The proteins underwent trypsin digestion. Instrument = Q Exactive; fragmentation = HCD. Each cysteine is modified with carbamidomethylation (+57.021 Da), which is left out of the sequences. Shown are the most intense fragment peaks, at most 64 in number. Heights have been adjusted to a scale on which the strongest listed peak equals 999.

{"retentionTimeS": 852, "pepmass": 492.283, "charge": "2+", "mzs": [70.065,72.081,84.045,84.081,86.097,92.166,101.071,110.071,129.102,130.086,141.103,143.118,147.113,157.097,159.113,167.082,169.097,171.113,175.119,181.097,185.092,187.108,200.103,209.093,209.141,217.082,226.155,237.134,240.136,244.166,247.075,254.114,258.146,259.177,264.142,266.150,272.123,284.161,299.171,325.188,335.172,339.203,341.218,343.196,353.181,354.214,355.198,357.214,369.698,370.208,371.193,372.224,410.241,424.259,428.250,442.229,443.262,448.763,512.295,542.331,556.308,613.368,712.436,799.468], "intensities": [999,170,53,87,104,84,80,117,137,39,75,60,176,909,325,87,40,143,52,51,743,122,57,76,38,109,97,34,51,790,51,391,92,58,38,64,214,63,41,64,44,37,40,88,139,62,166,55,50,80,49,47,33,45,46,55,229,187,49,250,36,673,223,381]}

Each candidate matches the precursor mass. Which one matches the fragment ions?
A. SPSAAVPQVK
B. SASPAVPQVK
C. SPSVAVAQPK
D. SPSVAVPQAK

C, that is, SPSVAVAQPK.

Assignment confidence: 99%
Peak annotations: P immonium = 70.07, V immonium = 72.08, Q-NH3 immonium = 84.05, K-NH3 immonium = 84.08, Q immonium = 101.07, y1-H2O+ = 129.10, y1-NH3+ = 130.09, int VA-CO = 143.12, y1+ = 147.11, a2+ = 157.10, int SV-CO = 159.11, b2-H2O+ = 167.08, int SV-H2O = 169.10, int VA = 171.11, b2+ = 185.09, int SV = 187.11, int AQ = 200.10, y2-H2O+ = 226.16, int SVA-H2O = 240.14, y2+ = 244.17, b3-H2O+ = 254.11, int SVA = 258.15, int PSV-H2O = 266.15, b3+ = 272.12, int PSV = 284.16, int VAQ = 299.17, int VAVA = 341.22, a4+ = 343.20, b4-H2O+ = 353.18, y3-H2O+ = 354.21, y3-NH3+ = 355.20, int SVAV = 357.21, int AVAQ = 370.21, b4+ = 371.19, y3+ = 372.22, b5+ = 442.23, y4+ = 443.26, y9++ = 448.76, y5+ = 542.33, y6+ = 613.37, y7+ = 712.44, y8+ = 799.47